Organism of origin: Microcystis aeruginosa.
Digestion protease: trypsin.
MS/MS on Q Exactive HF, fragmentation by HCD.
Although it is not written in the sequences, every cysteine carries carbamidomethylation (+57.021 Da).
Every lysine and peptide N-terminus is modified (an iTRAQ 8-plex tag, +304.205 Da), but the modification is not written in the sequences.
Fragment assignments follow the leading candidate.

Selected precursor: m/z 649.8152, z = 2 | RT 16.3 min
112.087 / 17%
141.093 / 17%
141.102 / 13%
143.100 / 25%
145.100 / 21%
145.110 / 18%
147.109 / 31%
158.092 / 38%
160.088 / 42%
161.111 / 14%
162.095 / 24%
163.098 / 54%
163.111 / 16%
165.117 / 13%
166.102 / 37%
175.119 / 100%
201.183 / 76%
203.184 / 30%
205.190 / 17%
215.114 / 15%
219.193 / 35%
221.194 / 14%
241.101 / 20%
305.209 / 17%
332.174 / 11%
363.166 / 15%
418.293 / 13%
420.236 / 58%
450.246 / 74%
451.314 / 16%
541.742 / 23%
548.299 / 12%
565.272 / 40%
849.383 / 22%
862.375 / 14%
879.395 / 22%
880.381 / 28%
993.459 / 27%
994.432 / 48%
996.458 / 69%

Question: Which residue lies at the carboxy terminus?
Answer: That is arginine (R).

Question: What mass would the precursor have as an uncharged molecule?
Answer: Multiplying (m/z − 1.00728) by 2 gives a neutral mass of 1297.616 Da.

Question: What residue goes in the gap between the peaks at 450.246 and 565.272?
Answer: The gap is 115.026, which matches aspartate (D), residue mass 115.027.

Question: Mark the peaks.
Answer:
112.087,immonium R-NH3
158.092,y1-NH3
175.119,y1
215.114,y2-NH3
420.236,b1
450.246,y4
548.299,b2
565.272,y5
849.383,b5
862.375,y8-NH3
879.395,y8
996.458,b6

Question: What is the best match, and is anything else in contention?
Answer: DQADDFAGR (high, 99%)